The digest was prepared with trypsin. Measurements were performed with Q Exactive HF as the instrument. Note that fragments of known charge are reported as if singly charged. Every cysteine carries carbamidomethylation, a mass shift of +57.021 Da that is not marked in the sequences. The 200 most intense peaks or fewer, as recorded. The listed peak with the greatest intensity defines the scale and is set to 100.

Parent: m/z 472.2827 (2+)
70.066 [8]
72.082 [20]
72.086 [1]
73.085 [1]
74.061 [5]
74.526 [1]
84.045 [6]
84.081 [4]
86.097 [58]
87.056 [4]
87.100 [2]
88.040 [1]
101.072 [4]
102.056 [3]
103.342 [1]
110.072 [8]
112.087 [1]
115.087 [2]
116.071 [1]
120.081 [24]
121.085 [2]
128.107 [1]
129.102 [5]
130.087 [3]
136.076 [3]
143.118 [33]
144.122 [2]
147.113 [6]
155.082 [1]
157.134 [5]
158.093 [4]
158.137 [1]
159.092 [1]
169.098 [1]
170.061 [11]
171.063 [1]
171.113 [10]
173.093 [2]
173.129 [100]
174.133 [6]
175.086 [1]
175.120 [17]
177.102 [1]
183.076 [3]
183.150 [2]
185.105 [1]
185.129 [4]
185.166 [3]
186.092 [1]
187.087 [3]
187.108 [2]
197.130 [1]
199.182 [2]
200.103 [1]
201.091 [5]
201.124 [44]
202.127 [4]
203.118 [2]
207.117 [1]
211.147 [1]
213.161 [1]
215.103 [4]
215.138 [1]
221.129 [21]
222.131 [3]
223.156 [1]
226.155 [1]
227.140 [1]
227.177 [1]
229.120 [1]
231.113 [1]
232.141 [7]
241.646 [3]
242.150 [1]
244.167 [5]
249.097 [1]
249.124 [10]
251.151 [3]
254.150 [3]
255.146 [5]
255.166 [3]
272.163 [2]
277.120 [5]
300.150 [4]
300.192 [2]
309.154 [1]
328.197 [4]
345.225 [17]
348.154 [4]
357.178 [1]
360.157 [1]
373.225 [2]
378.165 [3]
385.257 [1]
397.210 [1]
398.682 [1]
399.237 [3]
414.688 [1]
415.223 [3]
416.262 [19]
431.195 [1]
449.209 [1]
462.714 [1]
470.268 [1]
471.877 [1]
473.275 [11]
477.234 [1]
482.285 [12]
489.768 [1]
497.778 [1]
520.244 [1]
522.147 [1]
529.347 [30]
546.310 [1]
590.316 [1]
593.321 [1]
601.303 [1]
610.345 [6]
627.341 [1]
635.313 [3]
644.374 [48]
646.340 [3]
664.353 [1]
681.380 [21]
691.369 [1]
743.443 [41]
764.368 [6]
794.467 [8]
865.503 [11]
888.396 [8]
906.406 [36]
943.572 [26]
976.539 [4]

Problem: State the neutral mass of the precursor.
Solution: 942.551 Da [(m/z − 1.00728) × 2].

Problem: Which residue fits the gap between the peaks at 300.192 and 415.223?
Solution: The residue mass of aspartate (D) is 115.027, which matches the gap of 115.031.

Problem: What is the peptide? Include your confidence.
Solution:
* SLVDLAGLR, 99%

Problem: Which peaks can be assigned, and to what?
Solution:
- y1, 175.120
- y3, 345.225
- y4, 416.262
- y5, 529.347
- y6, 644.374
- y7, 743.443
- b2, 201.124
- b3, 300.192
- b4, 415.223
- y1-NH3, 158.093
- y3-NH3, 328.197
- y4-NH3, 399.237
- b4-H2O, 397.210
- a2, 173.129
- internal GL-CO, 143.118
- internal LA-CO, 157.134
- internal GL, 171.113
- internal LA, 185.129
- internal LV-CO, 185.166
- internal VD-CO, 187.108
- internal LV, 213.161
- internal VD, 215.103
- internal DL, 229.120
- internal LAG, 242.150
- internal DLAG, 357.178
- imm V, 72.082
- imm L/I, 86.097
- imm D, 88.040
- imm R-NH3, 112.087
- imm V isotope, 73.085
- imm L/I isotope, 87.100
- internal GL-CO isotope, 144.122
- internal LA-CO isotope, 158.137
- a2 isotope, 174.133
- b2 isotope, 202.127

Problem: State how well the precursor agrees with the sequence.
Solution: Computed m/z 472.2822, giving +1.1 ppm error.

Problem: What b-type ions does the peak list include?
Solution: b2, b3 and b4.

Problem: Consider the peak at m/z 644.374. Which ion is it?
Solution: mz=644.374; ion=y6; description=the last 6 residues (DLAGLR), charge 1+